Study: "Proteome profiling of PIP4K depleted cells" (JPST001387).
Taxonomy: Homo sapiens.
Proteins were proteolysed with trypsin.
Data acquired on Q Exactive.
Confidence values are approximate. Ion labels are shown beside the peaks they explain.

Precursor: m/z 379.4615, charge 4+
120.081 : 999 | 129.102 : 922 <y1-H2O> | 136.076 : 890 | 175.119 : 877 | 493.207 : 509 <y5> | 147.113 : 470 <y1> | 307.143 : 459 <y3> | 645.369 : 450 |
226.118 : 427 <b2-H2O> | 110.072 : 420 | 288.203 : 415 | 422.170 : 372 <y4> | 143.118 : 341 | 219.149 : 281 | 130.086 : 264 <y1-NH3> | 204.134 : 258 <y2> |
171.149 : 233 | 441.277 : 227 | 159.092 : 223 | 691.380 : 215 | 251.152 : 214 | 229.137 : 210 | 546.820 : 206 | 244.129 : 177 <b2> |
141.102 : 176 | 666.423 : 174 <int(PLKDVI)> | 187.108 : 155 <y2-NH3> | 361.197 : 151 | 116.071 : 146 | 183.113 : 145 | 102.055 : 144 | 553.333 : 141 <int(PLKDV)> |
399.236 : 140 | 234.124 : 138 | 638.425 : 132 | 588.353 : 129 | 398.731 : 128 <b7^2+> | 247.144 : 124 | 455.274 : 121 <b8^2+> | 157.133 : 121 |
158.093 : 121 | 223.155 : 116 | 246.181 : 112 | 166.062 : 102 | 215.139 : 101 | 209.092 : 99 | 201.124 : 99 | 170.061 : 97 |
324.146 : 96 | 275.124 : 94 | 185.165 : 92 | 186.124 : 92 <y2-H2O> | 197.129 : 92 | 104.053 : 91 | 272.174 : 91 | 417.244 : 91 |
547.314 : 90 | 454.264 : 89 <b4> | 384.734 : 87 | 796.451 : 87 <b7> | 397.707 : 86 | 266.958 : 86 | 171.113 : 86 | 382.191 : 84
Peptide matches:
* DKPLKDVIIADCGK (confident)
Precursor error: -0.3 ppm
Cleavages seen: 9 of 13
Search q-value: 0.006
Neutral mass: 1513.817 Da